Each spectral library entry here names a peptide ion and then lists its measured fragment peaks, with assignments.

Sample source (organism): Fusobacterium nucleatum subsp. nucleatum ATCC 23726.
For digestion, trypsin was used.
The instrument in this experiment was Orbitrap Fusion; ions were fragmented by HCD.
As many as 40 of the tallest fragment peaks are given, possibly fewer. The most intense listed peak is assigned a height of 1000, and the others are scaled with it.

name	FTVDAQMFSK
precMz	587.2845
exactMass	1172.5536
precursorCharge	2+
120.081|1000 "imm F";129.102|340 "y1-H2O";130.086|111 "y1-NH3";136.076|683;143.118|131;147.113|237 "y1";158.093|110;159.092|915;170.060|323;171.113|126;
173.129|206;175.119|158;176.107|471;187.087|210;201.124|118;204.114|343;221.129|419 "a2";231.113|243 "b2-H2O";234.145|140 "y2";244.166|110;
249.124|200 "b2";249.160|109;298.119|369;315.130|152 "DAQ internal";328.188|107;335.176|139;381.214|205 "y3";406.213|215;512.255|132 "y4";592.292|153;
643.390|163;663.329|115;711.351|123 "y6";716.900|158;730.422|499;790.435|192;826.378|179 "y7";843.506|145;861.430|541;925.447|130 "y8"
Certainty: near certain, 99%

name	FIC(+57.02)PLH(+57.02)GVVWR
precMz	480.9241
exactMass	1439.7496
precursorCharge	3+
129.102|75;130.065|103;133.043|91 "imm C(cam)";143.118|53;158.093|78 "y1-NH3";159.092|46 "imm W";167.093|284;171.113|78;175.087|125;175.119|330 "y1";
183.150|49;187.145|63;217.098|203;233.165|341 "a2";234.124|883;261.160|46 "b2";262.119|199;271.177|89;288.204|352;300.156|93;
316.166|64;344.173|59 "y2-NH3";371.176|92 "IC(+57.02)P internal";375.204|90;405.723|362 "y6²⁺";413.241|56;417.247|69;462.265|70 "y7²⁺";510.792|119 "y8²⁺";530.332|62;
559.337|47 "y4";582.296|59 "y9-NH3²⁺";587.352|1000;590.807|63 "y9²⁺";616.358|421 "y5";700.437|755;810.439|249 "y6";857.489|183;923.522|82 "y7";1020.575|74 "y8"
Certainty: very likely, 90%

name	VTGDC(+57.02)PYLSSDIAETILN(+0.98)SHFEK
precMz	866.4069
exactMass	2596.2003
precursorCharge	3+
173.129|533 "a2";173.454|840;201.123|811 "b2";229.119|246 "DI internal";233.129|586 "PY-CO internal";253.093|213;261.124|709 "PY internal";272.088|253 "SSD-H2O internal";274.104|347 "TGD internal";284.125|179;
290.099|232 "SSD internal";333.087|255 "GDC(+57.02) internal";341.219|231;373.172|200 "b4";374.209|350 "PYL internal";376.187|250;403.183|189 "LSSD internal";421.155|297 "C(+57.02)PY internal";423.225|391 "y3";434.135|252 "TGDC(+57.02) internal";
513.315|193;533.202|187 "b5";560.284|357 "y4";647.315|708 "y5";663.299|475 "PYLSSD internal";762.342|558 "y6";874.445|244;875.429|1000 "y7";906.405|373 "b8";916.494|228;
945.439|203;988.515|488 "y8";1033.540|218;1070.542|183;1089.560|679 "y9";1195.495|474 "b11";1218.605|442 "y10";1288.655|178;1289.640|643 "y11";1691.825|272 "y15"
Certainty: near certain, 99%